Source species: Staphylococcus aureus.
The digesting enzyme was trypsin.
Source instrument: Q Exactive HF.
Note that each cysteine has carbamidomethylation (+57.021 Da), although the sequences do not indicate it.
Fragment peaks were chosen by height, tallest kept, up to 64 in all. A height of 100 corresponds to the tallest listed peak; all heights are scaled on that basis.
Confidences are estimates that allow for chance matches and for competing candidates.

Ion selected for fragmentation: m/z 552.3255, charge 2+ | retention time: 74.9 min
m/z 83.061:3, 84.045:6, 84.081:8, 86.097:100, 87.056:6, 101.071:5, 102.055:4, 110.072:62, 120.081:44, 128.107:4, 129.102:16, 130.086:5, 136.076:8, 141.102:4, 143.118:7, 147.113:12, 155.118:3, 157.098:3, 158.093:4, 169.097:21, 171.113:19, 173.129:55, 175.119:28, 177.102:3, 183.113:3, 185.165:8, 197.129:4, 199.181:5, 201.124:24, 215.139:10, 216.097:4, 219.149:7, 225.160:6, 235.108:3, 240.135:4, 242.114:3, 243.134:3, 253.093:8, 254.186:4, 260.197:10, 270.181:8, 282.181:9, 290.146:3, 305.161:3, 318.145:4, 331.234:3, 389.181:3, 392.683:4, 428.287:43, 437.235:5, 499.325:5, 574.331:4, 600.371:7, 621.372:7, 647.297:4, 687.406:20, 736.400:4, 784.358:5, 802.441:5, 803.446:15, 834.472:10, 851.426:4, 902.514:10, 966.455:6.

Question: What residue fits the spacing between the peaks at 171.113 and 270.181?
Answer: The observed gap, 99.068, agrees with the residue mass of valine (V), 99.068.

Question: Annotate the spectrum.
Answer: 86.097 imm(L/I) | 120.081 imm(F) | 428.287 y4 | 169.097 internal AP | 687.406 y7 | 171.113 b2 | 129.102 y1-H2O | 147.113 y1 | 260.197 y2 | 834.472 y8 | 282.181 internal PAI | 84.081 imm(K-NH3) | 270.181 b3 | 143.118 a2 | 600.371 y6 | 130.086 y1-NH3 | 499.325 y5 | 240.135 internal APA | 141.102 internal AP-CO | 157.098 internal GV | 331.234 y3 | 235.108 internal FS

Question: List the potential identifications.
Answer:
* LGVFSTAPAIK: almost certain, 99%

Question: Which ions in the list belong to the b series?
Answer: b2 and b3.

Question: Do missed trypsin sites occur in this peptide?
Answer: The peptide contains none.

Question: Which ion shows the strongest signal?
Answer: m/z: 86.097 | Ion: imm(L/I) | Description: the immonium ion of leucine or isoleucine

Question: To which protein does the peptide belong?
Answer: Aquaporin family protein (G0Y27_10035, A0A6G4Q501), residues 118 to 128; it is shared, with other genes numbering 6.